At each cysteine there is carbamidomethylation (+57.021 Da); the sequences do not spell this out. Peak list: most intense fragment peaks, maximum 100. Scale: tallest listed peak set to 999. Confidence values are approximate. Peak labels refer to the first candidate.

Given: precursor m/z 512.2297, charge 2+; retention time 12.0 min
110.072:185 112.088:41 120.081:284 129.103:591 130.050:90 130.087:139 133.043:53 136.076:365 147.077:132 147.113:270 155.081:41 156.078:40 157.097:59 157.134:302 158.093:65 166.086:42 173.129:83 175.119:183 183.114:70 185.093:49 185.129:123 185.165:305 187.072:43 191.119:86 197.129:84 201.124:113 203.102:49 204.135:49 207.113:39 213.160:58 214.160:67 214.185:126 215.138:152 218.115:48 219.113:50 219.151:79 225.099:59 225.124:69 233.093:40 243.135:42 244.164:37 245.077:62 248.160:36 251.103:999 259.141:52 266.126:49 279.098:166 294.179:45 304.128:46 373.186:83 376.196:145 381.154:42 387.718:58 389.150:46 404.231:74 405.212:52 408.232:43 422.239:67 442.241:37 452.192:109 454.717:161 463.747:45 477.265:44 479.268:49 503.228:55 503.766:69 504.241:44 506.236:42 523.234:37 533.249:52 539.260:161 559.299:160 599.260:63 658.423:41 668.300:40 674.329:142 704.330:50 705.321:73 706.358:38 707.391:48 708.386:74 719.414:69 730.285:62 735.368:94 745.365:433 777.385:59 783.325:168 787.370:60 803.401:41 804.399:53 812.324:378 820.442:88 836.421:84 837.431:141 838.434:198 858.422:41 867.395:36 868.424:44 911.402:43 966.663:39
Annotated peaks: [(147.113, "y1"), (294.179, "y2"), (422.239, "y3"), (559.299, "y4"), (674.329, "y5"), (745.365, "y6"), (373.186, "y6 2+"), (454.717, "y7 2+"), (279.098, "b2"), (730.285, "b6"), (129.103, "y1-H2O"), (130.087, "y1-NH3"), (404.231, "y3-H2O"), (405.212, "y3-NH3"), (251.103, "a2"), (503.228, "precursor-H2O 2+"), (381.154, "internal-DHQ"), (452.192, "internal-ADHQ"), (110.072, "immonium H"), (120.081, "immonium F"), (136.076, "immonium Y")]
Suggested sequence: DYADHQFK - 99%
PTMs: none; Elemental formula: C46H62N12O15; Cleavages seen: 7 of 7; Species: Danio rerio; Peptide ends: one end was not made by the enzyme

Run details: Organism(s): Danio rerio. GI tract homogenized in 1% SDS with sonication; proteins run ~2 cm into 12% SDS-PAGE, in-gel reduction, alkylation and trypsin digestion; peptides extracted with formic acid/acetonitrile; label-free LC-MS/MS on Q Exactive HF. Experimental condition: material: gastrointestinal tract. Enzyme: trypsin. Instrument: Q Exactive HF, HCD.